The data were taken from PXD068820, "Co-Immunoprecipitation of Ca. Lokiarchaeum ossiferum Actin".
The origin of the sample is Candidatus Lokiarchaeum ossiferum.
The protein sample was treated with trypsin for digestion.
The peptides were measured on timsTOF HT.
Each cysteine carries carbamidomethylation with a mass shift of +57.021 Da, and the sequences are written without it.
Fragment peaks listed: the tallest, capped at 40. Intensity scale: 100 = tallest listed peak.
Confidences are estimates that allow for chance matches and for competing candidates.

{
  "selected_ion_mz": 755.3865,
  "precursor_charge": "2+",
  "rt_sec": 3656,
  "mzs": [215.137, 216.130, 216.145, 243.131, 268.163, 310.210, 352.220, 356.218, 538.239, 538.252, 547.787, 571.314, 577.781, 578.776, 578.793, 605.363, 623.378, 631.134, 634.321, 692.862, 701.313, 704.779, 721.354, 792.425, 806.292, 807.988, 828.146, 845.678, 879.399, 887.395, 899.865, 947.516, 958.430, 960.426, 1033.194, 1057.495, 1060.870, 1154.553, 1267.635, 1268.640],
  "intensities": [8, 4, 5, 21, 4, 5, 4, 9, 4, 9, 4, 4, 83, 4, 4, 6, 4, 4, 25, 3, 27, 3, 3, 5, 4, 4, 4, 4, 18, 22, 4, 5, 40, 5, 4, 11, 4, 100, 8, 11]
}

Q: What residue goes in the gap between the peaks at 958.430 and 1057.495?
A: With a residue mass of 99.068, valine (V) matches the gap of 99.065.

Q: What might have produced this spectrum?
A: EILPVAWYFDEK [99%]

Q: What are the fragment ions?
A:
m/z 538.252: y(4)
m/z 701.313: y(5)
m/z 887.395: y(6)
m/z 958.430: y(7)
m/z 1057.495: y(8)
m/z 1154.553: y(9)
m/z 577.781: y(9) 2+
m/z 1267.635: y(10)
m/z 634.321: y(10) 2+
m/z 243.131: b(2)
m/z 356.218: b(3)
m/z 623.378: b(6)
m/z 605.363: b(6)-H2O
m/z 215.137: a(2)
m/z 310.210: int(LPV)
m/z 1268.640: y(10) isotope

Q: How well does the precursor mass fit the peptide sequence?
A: The error is +2.2 ppm relative to the theoretical m/z of 755.3848.

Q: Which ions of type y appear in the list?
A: y4, y5, y6, y7, y8, y9 and y10.

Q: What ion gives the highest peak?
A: m/z 1154.553 is assigned as y(9), that is, the last 9 residues (PVAWYFDEK), charge 1+.